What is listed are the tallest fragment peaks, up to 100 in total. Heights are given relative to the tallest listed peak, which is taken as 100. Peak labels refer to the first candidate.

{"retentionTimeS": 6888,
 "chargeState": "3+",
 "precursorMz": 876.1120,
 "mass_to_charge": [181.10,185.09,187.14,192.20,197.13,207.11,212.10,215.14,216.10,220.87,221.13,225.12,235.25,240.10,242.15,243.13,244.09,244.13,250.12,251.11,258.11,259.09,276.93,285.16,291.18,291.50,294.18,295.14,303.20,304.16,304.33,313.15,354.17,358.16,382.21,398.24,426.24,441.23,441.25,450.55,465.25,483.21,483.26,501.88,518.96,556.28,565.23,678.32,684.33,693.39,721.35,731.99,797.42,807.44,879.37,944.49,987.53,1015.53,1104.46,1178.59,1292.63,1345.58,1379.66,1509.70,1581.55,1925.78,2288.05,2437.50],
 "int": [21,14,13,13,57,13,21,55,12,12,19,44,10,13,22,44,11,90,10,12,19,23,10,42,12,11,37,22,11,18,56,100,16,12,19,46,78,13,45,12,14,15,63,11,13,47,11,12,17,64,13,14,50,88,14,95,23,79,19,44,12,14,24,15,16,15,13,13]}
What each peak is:
294.18 y2+ +FK
441.25 y3+ +F
221.13 y3++
556.28 y4+ +D
684.33 y5+ +Q
797.42 y6+ +L
944.49 y7+ +F
1015.53 y8+ +A
1178.59 y9+ +Y
1292.63 y10+ +N
1379.66 y11+ +S
185.09 b2+ +PS
313.15 b4+ +GA
426.24 b5+ +L
483.26 b6+ +G
693.39 b8+ +PI
807.44 b9+ +N
295.14 b4-H2O+
465.25 b6-H2O+
987.53 b11-H2O+
285.16 a4+
398.24 a5+
187.14 internal TI-CO
197.13 internal TI-H2O
212.10 internal NP
215.14 internal TI
216.10 internal SGA
225.12 internal IE-H2O
242.15 internal LQ
243.13 internal IE
244.09 internal QD
382.21 internal GPIN
441.23 internal PTIE
Rank 1: PSGALGPINPTIESNYAFLQDFFK
Confidence in the match: 99%
Molecular formula: C123H180N28O36
Intensity explained: 69%
Bond coverage: 16 of 23
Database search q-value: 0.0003
Measured neutral mass: 2625.314 Da

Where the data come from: Peptides were generated by digestion with trypsin. Spectra were acquired on Q Exactive.